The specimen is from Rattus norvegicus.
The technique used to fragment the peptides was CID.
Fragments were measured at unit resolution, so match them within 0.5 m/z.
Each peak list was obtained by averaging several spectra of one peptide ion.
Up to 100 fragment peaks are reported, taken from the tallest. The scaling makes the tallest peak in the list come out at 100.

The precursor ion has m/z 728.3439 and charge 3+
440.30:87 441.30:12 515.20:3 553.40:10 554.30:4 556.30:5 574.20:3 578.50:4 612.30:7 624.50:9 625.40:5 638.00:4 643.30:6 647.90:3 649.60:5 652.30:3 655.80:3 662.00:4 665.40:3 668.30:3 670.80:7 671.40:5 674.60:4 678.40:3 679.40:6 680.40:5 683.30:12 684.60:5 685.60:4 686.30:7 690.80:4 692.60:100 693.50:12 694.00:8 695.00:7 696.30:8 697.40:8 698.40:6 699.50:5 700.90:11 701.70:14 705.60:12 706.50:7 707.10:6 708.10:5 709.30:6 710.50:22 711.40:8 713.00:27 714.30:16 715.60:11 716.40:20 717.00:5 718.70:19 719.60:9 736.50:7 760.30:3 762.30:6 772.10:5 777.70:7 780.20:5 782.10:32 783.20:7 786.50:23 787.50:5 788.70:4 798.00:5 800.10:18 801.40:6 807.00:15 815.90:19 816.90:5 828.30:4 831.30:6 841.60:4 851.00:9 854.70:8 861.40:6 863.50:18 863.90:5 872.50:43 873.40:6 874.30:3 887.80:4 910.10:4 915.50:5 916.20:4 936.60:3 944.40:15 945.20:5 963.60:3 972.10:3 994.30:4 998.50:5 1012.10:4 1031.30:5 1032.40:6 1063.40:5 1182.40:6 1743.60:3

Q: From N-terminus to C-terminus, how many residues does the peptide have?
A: Number of residues: 20.

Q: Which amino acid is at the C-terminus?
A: Arginine, R.

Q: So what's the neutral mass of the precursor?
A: The neutral mass is 2182.010 Da, from (m/z − 1.00728) × 3.

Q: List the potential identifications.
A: Q(-17.03)LEEETSPDGIM(+15.99)TEALPPAR (confidence 0.99)

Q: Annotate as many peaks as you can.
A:
y4+	440.30
y4+ M+1	441.30
y5+	553.40
y5+ M+1	554.30
b5+	612.30
y6+	624.50
y13-H2O++	683.30
y13++	692.60
b6-NH3+	696.30
b13++	715.60
y15++	786.50
b15-H2O++	807.00
b15++	815.90
y16++	851.00
b16-H2O++	863.50
b16++	872.50
y17++	915.50
b11+	1182.40